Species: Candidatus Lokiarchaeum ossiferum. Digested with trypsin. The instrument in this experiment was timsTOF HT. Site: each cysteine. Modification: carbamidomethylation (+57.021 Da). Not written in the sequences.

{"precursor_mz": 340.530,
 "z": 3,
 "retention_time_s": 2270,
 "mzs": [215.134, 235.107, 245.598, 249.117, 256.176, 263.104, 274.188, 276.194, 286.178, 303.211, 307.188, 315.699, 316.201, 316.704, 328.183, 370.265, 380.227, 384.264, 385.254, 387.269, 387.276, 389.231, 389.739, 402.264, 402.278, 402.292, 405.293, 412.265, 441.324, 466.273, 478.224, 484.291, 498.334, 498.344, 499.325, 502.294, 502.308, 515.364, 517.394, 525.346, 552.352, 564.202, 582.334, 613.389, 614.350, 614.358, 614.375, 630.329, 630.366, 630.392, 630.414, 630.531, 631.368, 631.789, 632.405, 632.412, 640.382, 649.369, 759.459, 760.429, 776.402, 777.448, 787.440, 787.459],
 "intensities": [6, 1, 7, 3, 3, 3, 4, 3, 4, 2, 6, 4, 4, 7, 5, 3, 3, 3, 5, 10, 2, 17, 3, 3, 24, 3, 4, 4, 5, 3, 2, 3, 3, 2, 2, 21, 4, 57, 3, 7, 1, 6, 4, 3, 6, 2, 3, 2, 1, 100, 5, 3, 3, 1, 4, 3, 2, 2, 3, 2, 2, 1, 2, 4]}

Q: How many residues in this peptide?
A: It has 8 residues.

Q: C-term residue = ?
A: K, that is, lysine.

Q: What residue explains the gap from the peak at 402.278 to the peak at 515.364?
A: For a gap of 113.086, the match is leucine or isoleucine (L/I), with residue mass 113.084.

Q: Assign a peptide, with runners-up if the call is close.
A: EIFDIVRK
Estimated probability: 90%

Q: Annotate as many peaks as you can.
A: y2 303.211 | y3 402.278 | y4 515.364 | y5 630.392 | y5^2+ 315.699 | y6 777.448 | y6^2+ 389.231 | y3-17 385.254 | y4-17 498.344 | y5-17^2+ 307.188 | y6-18 759.459 | y6-17 760.429 | y6-18^2+ 380.227 | a2 215.134 | internal-VR 256.176 | internal-DIV 328.183